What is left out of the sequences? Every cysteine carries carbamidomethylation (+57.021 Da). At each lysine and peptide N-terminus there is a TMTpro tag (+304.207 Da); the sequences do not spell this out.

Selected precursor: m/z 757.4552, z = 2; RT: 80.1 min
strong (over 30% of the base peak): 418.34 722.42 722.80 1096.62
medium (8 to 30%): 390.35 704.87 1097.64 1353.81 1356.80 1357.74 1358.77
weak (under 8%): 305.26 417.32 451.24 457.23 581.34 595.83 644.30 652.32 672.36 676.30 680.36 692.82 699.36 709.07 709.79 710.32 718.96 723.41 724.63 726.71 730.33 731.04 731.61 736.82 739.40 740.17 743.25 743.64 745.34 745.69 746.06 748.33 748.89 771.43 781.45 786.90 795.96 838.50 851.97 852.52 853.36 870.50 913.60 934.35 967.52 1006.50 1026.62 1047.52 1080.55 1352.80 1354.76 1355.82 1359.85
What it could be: {"IPEVVAIAGGQR": "99%"}
Modifications: only the fixed ones
Intensity explained: 36%
Cleavages seen: 6 of 11
Precursor neutral mass: 1512.896 Da
Peak assignments:
| m/z | ion |
|---|---|
| 672.36 | y7 |
| 771.43 | y8 |
| 870.50 | y9 |
| 1096.62 | y11 |
| 418.34 | b1 |
| 644.30 | b3 |
| 913.60 | b6 |
| 1026.62 | b7 |
| 852.52 | y9-H2O |
| 390.35 | a1 |
| 853.36 | y9-H2O isotope |

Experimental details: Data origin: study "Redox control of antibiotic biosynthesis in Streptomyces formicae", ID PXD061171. The sample under study is from Streptomyces formicae. Sample details: material: whole-cell biomass; medium: SFM agar; time: 5 days growth. The peptides come from proteins digested with trypsin. Mass spectrometer: Orbitrap Eclipse. Fragmentation method: CID. Fragments were measured at unit resolution, so match them within 0.5 m/z.